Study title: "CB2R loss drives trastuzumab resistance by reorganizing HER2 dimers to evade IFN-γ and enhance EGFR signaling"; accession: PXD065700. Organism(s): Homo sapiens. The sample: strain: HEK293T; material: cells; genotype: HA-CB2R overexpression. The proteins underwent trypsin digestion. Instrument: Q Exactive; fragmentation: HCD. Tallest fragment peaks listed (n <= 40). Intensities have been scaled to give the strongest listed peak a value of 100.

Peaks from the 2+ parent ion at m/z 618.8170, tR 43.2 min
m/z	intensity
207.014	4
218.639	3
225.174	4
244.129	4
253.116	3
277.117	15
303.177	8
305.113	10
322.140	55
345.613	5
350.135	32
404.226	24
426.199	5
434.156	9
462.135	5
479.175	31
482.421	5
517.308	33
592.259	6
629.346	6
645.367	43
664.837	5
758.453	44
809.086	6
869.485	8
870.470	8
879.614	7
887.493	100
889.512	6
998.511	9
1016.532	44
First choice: (+57.02)-YEELQITAGR (prob. 80%) or none of these (prob. 20%)
Precursor neutral mass: 1235.619 Da
Fragment matches: 303.177 y3+, 322.140 a2+, 350.135 b2+, 404.226 y4+, 479.175 b3+, 517.308 y5+, 592.259 b4+, 645.367 y6+, 758.453 y7+, 869.485 y8-H2O+, 870.470 y8-NH3+, 887.493 y8+, 998.511 y9-H2O+, 1016.532 y9+